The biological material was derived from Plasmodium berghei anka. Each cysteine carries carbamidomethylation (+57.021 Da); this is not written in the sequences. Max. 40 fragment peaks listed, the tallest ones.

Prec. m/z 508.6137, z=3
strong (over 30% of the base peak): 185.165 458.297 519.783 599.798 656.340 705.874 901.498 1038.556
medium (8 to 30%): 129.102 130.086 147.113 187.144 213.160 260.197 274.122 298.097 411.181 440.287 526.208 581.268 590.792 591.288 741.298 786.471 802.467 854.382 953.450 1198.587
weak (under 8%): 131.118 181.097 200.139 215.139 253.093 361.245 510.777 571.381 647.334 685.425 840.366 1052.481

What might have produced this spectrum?
IVLCHDTNLPTLK 0.99

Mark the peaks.
- 129.102: y1-H2O
- 130.086: y1-NH3
- 147.113: y1
- 185.165: a2
- 187.144: int. TL-CO
- 213.160: b2
- 215.139: int. TL
- 253.093: int. HD
- 260.197: y2
- 274.122: int. LC
- 298.097: int. CH
- 361.245: y3
- 411.181: int. LCH
- 440.287: y4-H2O
- 458.297: y4
- 510.777: y9-H2O^2
- 519.783: y9^2
- 526.208: int. LCHD
- 571.381: y5
- 590.792: y10-H2O^2
- 591.288: y10-NH3^2
- 599.798: y10^2
- 647.334: y11-H2O^2
- 656.340: y11^2
- 685.425: y6
- 705.874: y12^2
- 786.471: y7
- 901.498: y8
- 953.450: b8
- 1038.556: y9
- 1198.587: y10

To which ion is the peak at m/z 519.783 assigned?
For m/z 519.783, the assignment is y9^2: the last 9 residues (HDTNLPTLK), charge 2+.